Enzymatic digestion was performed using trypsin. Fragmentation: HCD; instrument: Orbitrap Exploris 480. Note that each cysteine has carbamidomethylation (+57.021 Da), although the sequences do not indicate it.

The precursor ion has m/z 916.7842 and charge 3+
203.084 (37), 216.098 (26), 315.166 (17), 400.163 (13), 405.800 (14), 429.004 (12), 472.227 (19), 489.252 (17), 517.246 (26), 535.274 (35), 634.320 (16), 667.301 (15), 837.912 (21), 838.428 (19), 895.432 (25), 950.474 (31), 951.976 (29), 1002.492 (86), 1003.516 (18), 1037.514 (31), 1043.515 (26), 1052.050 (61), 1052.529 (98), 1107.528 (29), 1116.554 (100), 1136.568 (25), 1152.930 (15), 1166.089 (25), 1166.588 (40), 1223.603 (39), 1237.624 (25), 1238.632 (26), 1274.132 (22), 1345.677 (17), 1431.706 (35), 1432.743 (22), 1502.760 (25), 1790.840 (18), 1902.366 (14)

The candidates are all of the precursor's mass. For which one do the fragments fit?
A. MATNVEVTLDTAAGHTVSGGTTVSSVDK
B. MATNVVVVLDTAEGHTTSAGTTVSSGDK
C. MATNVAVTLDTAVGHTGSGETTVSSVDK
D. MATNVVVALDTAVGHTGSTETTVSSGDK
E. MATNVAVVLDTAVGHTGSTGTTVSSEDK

Choice A (MATNVEVTLDTAAGHTVSGGTTVSSVDK). Matched b and y fragment ions: 17 for A, 4 for B, 6 for C, 4 for D and 4 for E.

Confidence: almost certain
Explained peaks: 535.274 [y5]; 950.474 [y10]; 1037.514 [y11]; 1136.568 [y12]; 1237.624 [y13]; 1431.706 [y15]; 1502.760 [y16]; 837.912 [y18^2]; 895.432 [y19^2]; 951.976 [y20^2]; 1002.492 [y21^2]; 1052.050 [y22^2]; 1116.554 [y23^2]; 1166.089 [y24^2]; 203.084 [b2]; 517.246 [b5]; 1107.528 [b23^2]; 1043.515 [y22-NH3^2]; 400.163 [b4-H2O]; 489.252 [a5]; 216.098 [internal TN]; 315.166 [internal TNV]; 1166.588 [y24^2 isotope]; 1238.632 [y13 isotope]